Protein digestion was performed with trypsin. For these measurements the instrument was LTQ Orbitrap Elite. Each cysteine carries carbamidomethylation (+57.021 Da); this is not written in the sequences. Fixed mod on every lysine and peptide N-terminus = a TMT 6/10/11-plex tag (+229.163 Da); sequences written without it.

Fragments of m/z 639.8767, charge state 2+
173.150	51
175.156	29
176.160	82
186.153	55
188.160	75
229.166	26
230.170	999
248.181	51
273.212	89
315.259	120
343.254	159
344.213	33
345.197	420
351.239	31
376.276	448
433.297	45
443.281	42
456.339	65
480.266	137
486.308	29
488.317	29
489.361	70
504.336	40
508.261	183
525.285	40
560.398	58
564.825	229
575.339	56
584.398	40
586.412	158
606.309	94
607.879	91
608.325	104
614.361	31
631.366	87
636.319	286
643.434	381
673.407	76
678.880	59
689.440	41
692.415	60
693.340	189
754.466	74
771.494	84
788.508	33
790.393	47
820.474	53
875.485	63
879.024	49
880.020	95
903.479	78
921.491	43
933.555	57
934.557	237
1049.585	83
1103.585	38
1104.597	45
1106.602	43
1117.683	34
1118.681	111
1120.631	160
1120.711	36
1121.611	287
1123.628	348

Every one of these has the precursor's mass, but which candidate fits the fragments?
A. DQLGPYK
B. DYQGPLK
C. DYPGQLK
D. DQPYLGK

DYQGPLK, labeled B. Matched b and y ions stand at 4 for A, 12 for B, 8 for C and 5 for D.

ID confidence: almost certain
Peak labels: whole tag 230.170 | y1 376.276 | b1 345.197 | y4 643.434 | b3 636.319 | y6 934.557 | b4 693.340 | b2 508.261 | y3 586.412 | a2 480.266 | a3 608.325 | precursor-17^2 631.366 | y5 771.494 | b6 903.479 | y5-17 754.466 | y2 489.361 | a6 875.485 | b5 790.393